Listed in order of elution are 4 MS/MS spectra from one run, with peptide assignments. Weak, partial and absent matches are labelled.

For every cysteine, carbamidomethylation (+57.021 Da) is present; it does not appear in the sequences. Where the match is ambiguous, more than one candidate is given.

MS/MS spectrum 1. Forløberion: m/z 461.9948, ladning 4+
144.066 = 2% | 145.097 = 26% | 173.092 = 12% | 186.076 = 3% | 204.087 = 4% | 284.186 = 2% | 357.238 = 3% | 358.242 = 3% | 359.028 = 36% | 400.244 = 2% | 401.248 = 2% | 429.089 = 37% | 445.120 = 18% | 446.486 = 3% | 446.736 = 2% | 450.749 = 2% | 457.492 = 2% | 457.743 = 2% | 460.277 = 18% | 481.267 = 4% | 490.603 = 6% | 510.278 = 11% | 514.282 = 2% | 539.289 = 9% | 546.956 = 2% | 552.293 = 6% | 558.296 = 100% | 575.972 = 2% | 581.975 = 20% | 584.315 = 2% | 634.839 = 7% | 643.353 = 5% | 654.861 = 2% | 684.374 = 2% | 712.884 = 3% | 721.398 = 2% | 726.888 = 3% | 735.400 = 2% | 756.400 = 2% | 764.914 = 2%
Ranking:
1) TAGSSGVTAGRPRPT(+203.08)AR (30%)
2) none of these (70%)
Fragment annotation: 145.097 -> a2, 173.092 -> b2, 450.749 -> y6(2+), 457.492 -> p-H2O(4+), 457.743 -> p-NH3(4+), 481.267 -> y12(3+), 510.278 -> y13(3+), 539.289 -> y14(3+), 558.296 -> y15(3+), 581.975 -> y16(3+), 584.315 -> y9-NH3(2+), 634.839 -> y10-NH3(2+), 643.353 -> y10(2+), 684.374 -> y11-NH3(2+), 712.884 -> y12-NH3(2+), 721.398 -> y12(2+), 756.400 -> y13-NH3(2+), 764.914 -> y13(2+)

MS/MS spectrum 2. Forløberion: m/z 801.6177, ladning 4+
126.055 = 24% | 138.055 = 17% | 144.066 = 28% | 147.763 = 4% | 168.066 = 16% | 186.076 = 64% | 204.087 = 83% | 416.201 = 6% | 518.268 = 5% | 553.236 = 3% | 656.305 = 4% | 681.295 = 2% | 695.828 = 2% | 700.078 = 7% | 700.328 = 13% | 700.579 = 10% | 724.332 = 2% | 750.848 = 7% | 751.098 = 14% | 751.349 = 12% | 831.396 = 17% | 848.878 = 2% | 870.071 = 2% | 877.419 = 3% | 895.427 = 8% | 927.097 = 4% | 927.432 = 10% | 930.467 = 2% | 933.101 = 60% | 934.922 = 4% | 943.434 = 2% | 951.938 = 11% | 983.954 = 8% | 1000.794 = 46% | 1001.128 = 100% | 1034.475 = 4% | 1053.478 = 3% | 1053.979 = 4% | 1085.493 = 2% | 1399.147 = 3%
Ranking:
1) TAEGGHQT(+203.08)IPGHEQDHT(+203.08)AVPTDQTGGR (30%)
2) none of these (70%)
Fragment annotation: 416.201 -> y8(2+), 518.268 -> y5, 553.236 -> b6, 681.295 -> b7, 831.396 -> y8, 930.467 -> y9, 1053.478 -> y18(2+), 1053.979 -> y18(2+) iso1

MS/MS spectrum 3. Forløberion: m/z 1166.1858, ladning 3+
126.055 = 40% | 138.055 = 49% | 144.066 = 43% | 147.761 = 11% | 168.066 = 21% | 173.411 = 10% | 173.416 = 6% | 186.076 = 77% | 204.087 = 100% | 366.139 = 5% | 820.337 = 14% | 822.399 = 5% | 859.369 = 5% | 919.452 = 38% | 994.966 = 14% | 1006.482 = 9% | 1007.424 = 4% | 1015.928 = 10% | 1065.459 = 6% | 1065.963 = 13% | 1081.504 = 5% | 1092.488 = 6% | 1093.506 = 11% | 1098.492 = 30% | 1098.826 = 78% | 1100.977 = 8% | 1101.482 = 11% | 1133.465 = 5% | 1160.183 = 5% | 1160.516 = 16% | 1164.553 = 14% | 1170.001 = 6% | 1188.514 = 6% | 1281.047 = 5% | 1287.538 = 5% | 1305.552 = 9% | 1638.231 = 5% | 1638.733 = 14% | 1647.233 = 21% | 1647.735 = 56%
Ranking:
1) EFHHGPDPTDTAPGEQAQDVAS(+203.08)SPPESSFQK (15%)
2) EFHHGPDPTDT(+203.08)APGEQAQDVASSPPESSFQK (10%)
3) none of these (75%)
The fragments leave the site open.
Fragment annotation (best match): 820.337 -> b7, 822.399 -> y7, 919.452 -> y8, 1006.482 -> y9, 1015.928 -> b19(2+), 1065.459 -> b20(2+), 1065.963 -> b20(2+) iso1, 1100.977 -> b21(2+), 1101.482 -> b21(2+) iso1, 1133.465 -> b10, 1160.183 -> p-H2O(3+), 1160.516 -> p-NH3(3+), 1281.047 -> b23-NH3(2+), 1287.538 -> b12-H2O, 1305.552 -> b12

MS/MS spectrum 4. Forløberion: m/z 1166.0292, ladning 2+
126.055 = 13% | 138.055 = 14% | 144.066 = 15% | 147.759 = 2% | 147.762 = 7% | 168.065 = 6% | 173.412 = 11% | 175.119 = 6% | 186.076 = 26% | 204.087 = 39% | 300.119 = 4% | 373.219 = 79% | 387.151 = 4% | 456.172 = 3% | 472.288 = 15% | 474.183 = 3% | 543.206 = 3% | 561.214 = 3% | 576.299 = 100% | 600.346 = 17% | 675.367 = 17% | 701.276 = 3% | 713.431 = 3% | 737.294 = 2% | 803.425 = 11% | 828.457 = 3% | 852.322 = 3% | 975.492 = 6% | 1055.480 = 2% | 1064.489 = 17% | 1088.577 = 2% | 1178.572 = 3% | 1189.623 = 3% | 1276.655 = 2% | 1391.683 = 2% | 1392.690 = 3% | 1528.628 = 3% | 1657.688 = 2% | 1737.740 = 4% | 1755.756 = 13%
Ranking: no reliable match

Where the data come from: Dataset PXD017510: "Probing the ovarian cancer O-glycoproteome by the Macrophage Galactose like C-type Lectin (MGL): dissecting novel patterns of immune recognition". The biological source of the sample is Homo sapiens. Cell lysate or neuraminidase-treated conditioned medium digested with trypsin, C18 cleanup, neuraminidase, VVA lectin weak affinity chromatography enrichment of Tn glycopeptides, StageTip desalting; nanoLC Orbitrap Fusion with top-5 HCD and ETD fragmentation. Recorded for this sample: strain: SKOV-3; material: total cell lysate; genotype: COSMC knockout (SimpleCell); medium: McCoy's 5a with 10% fetal calf serum; health: ovarian cancer; extract: VVA lectin weak affinity chromatography Tn-glycopeptide enrichment. Protein cleavage by trypsin. Instrument: Orbitrap Fusion (fragmentation by HCD).